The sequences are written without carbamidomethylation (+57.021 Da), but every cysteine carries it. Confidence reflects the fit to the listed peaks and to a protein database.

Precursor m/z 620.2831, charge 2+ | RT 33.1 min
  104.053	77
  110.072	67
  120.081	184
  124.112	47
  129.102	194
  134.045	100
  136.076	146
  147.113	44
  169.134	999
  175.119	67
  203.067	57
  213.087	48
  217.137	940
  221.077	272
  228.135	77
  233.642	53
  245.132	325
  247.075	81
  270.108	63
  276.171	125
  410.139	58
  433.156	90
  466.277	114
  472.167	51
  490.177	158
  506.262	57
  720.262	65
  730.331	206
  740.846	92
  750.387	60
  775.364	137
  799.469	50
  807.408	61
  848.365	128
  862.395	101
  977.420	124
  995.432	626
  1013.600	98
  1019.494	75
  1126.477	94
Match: LMFKTEGPDSD
Assignment confidence: very high, 99%
Runners-up: none found
Theoretical neutral mass: 1238.5489 Da | Mass error: +2.2 ppm | Bond coverage: 8 of 10 | Observed mass: 1238.552 Da | Order taken from the database: T5-E6, P8-D9
Fragment annotation: 134.045 [y1+ +D], 221.077 [y2+ +S], 433.156 [y4+ +PD], 490.177 [y5+ +G], 720.262 [y7+ +TE], 848.365 [y8+ +K], 995.432 [y9+ +F], 1126.477 [y10+ +M], 245.132 [b2+ +LM], 750.387 [b6+], 807.408 [b7+ +G], 1019.494 [b9+ +PD], 203.067 [y2-H2O+], 472.167 [y5-H2O+], 977.420 [y9-H2O+], 217.137 [a2+], 213.087 [internal PD], 270.108 [internal GPD], 276.171 [internal FK], 506.262 [internal FKTE], 104.053 [imm M], 120.081 [imm F]

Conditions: Source species: Homo sapiens. Sample conditions: strain: HEK293T; medium: DMEM with 10% fetal calf serum and 2 mM glutamine; method: Q Exactive, HCD, label-free. Fragmentation = HCD.